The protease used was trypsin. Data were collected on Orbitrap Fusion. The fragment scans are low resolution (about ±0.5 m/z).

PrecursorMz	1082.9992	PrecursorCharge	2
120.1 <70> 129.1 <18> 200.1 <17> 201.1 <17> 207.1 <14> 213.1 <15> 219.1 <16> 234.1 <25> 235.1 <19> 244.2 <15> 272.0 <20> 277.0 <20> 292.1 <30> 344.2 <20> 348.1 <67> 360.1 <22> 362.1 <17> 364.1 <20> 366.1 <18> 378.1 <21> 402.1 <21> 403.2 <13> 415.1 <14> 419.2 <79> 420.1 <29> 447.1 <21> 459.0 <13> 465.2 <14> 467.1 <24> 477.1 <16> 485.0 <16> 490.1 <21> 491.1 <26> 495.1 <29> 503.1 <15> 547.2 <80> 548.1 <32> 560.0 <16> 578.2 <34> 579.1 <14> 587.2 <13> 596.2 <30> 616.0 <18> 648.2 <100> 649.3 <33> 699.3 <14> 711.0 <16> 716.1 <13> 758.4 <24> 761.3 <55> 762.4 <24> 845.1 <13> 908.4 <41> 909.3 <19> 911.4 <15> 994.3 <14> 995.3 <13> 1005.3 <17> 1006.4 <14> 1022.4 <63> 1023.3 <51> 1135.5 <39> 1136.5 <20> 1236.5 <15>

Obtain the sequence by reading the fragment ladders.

Neutral precursor mass: 2163.984 Da, from m/z 1082.9992 at charge 2+.

Beginning at water plus a proton (19.018), read the y ions from the C-terminus:
y2 234.1: +215.1 = maybe K/Q + S, or N + T; order not shown
y3 362.1: +128.0 = K/Q
y4 419.2: +57.1 = G
y5 490.1: +70.9 = A
y6 547.2: +57.1 = G
y7 648.2: +101.0 = T
y8 761.3: +113.1 = L/I
y9 908.4: +147.1 = F
y10 1022.4: +114.0 = N
y11 1135.5: +113.1 = L/I
y12 1236.5: +101.0 = T
Between the last y ion and the whole peptide (MH+): 928.5 = a gap, left open

b series, reading in from the N-terminus, initial value a proton (1.007):
b2 219.1: +218.1 = maybe A + F, or A + M(+15.99), or M + S; order not shown
b3 366.1: +147.0 = F
b4 495.1: +129.0 = E
b5 596.2: +101.1 = T

Between the cleavages of b 596.2 and y 1236.5, by the precursor mass: 333.3 = maybe F + W, or M(+15.99) + W; order not shown

Putting the steps together: [218.1 Da]FET[333.3 Da]TLNFLTGAG(K/Q)[215.1 Da]. This is not a full sequence. L = Leu or Ile.

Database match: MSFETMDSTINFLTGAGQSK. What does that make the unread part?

- MS: calculated 218.073, observed 218.1
- MDS: calculated 333.099, observed 333.3
- SK: calculated 215.127, observed 215.1
Its calculated mass is 2163.982 Da, and the precursor gives 2163.984.

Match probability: 0.99
Peak identities: y7 648.2, y6 547.2, y4 419.2, F immonium 120.1, b3-18 348.1, y10 1022.4, y8 761.3, y10 M+1 1023.3, y9 908.4, y11 1135.5, b5-18 578.2, y7 M+1 649.3, y6 M+1 548.1, b5 596.2, b4 495.1, y4 M+1 420.1, y2 234.1, a4 467.1, y8 M+1 762.4, y4-17 402.1, y5 490.1, y11 M+1 1136.5, y9 M+1 909.3, b3 366.1, y1-18 129.1, y3 362.1, b4-18 477.1, b2 219.1, y12 1236.5, a6 699.3, b5-18 M+1 579.1